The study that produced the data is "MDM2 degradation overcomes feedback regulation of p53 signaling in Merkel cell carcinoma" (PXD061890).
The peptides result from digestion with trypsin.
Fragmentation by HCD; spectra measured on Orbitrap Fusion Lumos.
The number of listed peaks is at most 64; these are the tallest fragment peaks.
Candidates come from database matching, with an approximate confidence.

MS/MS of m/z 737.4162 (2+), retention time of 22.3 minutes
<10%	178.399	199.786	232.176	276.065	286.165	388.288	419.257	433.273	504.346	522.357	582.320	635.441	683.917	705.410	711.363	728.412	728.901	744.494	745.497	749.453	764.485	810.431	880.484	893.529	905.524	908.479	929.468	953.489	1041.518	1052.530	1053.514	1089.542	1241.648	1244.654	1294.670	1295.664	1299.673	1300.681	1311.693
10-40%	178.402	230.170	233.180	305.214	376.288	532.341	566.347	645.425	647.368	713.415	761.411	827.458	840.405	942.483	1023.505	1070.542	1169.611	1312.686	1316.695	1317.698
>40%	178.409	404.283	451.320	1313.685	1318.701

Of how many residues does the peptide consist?
7 residues.

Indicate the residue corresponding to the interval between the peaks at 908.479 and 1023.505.
Spacing 115.026 -> aspartate (D), residue mass 115.027.

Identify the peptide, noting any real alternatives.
{"[TMTpro]-VQDNFDK[TMTpro]": "confident"}

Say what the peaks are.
[(305.21, "intact tag"), (376.29, "a1"), (404.28, "b1"), (451.32, "y1"), (504.35, "a2"), (532.34, "b2"), (566.35, "y2"), (647.37, "b3"), (713.42, "y3"), (728.41, "precursor-H2O²⁺"), (728.90, "precursor-NH3²⁺"), (761.41, "b4"), (810.43, "y4-NH3"), (827.46, "y4"), (880.48, "a5"), (908.48, "b5"), (942.48, "y5"), (1023.51, "b6"), (1052.53, "y6-H2O"), (1053.51, "y6-NH3"), (1070.54, "y6")]
Further peaks fit a co-eluting peptide: [TMTpro]-NYEEIAK[TMTpro] (2+, m/z 737.92): y2 522.36, b2 582.32, y3 635.44, b3 711.36, y4 764.49, b4 840.41, y5 893.53, b5 953.49